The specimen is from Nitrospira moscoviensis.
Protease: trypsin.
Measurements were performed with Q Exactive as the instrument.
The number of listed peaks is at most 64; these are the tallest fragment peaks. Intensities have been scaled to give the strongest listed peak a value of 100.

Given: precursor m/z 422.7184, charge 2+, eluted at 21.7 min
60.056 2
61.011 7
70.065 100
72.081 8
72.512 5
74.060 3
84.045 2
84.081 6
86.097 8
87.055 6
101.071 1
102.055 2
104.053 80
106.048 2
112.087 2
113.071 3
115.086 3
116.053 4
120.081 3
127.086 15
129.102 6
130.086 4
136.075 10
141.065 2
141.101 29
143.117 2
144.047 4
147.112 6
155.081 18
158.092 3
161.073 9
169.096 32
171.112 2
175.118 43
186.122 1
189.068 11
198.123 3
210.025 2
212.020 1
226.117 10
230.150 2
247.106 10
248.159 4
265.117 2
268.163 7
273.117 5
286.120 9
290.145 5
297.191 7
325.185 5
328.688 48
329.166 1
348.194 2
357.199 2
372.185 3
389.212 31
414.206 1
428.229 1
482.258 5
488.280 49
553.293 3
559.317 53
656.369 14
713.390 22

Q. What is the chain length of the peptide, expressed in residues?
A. 8 residues long.

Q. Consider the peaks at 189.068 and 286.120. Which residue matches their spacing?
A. The observed gap, 97.052, agrees with the residue mass of proline (P), 97.053.

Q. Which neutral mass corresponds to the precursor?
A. Result 843.422 Da; calc: (m/z − 1.00728) × 2.

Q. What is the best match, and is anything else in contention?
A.
1) MGPAVVDR	99%

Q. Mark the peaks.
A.
ion	m/z
immonium P	70.065
immonium V	72.081
immonium M	104.053
immonium R-NH3	112.087
internal GP-CO	127.086
internal PA-CO	141.101
internal AV-CO	143.117
internal GP	155.081
y1-NH3+	158.092
a2+	161.073
internal PA	169.096
internal AV	171.112
y1+	175.118
b2+	189.068
internal GPA	226.117
internal PAV	268.163
y2-NH3+	273.117
b3+	286.120
y2+	290.145
internal GPAV	325.185
y6++	328.688
y7-H2O++	348.194
y7++	357.199
y3-NH3+	372.185
y3+	389.212
precursor-NH3++	414.206
internal PAVVD	482.258
y4+	488.280
y5+	559.317
y6+	656.369
y7+	713.390